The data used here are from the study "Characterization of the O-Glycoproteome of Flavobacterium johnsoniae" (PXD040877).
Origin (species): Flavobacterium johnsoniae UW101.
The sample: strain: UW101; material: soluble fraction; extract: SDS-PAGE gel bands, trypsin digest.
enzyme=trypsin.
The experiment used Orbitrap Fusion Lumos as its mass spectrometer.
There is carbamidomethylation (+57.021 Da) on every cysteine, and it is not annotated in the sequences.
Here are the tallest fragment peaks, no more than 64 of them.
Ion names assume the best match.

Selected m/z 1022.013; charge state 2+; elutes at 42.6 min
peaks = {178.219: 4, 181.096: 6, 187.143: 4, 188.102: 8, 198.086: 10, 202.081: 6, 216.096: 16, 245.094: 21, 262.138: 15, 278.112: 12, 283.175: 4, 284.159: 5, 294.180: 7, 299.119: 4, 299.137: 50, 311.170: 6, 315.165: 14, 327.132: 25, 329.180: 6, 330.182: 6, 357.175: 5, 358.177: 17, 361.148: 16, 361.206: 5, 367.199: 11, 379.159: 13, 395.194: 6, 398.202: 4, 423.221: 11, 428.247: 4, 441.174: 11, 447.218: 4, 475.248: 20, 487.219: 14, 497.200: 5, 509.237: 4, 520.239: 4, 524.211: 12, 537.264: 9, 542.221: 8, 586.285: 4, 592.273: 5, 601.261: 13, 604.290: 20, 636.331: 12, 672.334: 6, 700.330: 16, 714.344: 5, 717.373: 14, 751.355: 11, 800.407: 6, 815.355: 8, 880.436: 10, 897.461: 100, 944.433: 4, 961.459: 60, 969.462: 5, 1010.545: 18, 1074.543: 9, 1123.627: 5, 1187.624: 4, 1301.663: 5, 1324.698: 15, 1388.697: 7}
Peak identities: 262.138 y2 | 361.206 y3 | 475.248 y4 | 604.290 y5 | 717.373 y6 | 961.459 y8 | 1074.543 y9 | 1187.624 y10 | 1301.663 y11 | 1388.697 y12 | 327.132 b2 | 441.174 b3 | 542.221 b4 | 969.462 b8 | 586.285 y5-H2O | 800.407 y7-CH4SO | 897.461 y8-CH4SO | 944.433 y8-NH3 | 1010.545 y9-CH4SO | 1123.627 y10-CH4SO | 1324.698 y12-CH4SO | 524.211 b4-H2O | 299.137 a2 | 311.170 internal NTL-H2O | 315.165 internal LSN | 329.180 internal NTL | 357.175 internal IEN | 358.177 internal LPM(+15.99) | 361.148 internal YNT-H2O | 379.159 internal YNT | 428.247 internal LSNL | 487.219 internal PM(+15.99)IE | 601.261 internal PM(+15.99)IEN | 700.330 internal PM(+15.99)IENV
Putative IDs:
#1 YYNTLSNLLPM(+15.99)IENVDK | fair
#2 YYNTLSNLLP(+15.99)MIENVDK | speculative
Same sequence; the site is what is uncertain.
Precursor neutral mass: 2042.011 Da